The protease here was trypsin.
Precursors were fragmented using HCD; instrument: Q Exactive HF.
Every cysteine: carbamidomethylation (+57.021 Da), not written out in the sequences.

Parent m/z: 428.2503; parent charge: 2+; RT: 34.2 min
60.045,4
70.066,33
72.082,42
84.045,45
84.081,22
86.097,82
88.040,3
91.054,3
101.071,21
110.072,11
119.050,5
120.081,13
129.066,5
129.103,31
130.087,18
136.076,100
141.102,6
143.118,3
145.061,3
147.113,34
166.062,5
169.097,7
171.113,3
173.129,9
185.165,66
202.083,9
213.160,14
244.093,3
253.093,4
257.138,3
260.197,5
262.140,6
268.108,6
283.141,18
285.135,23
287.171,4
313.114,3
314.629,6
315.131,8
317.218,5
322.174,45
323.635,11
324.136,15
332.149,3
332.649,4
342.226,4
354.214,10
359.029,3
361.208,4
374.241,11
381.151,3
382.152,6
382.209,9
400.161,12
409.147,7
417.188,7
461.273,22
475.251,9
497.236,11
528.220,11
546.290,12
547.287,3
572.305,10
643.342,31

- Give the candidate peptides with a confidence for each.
  VLPANVDK, near certain

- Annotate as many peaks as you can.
  y1 +K 147.11; y2 +D 262.14; y3 +V 361.21; y4 +N 475.25; y5 +A 546.29; y6 +P 643.34; y6²⁺ 322.17; b2 +VL 213.16; y1-H2O 129.10; y1-NH3 130.09; a2 185.17; int(PA-CO) 141.10; int(PA) 169.10; int(PAN) 283.14; int(PANV) 382.21; int(PANVD) 497.24; immonium P 70.07; immonium V 72.08; immonium K-NH3 84.08; immonium L/I 86.10; immonium D 88.04
Probably co-isolated: FHDQYQSGGLK [z=3] - y2 260.20; b2 285.14; y3 317.22; y4 374.24; b3 400.16; y5 461.27; b4 528.22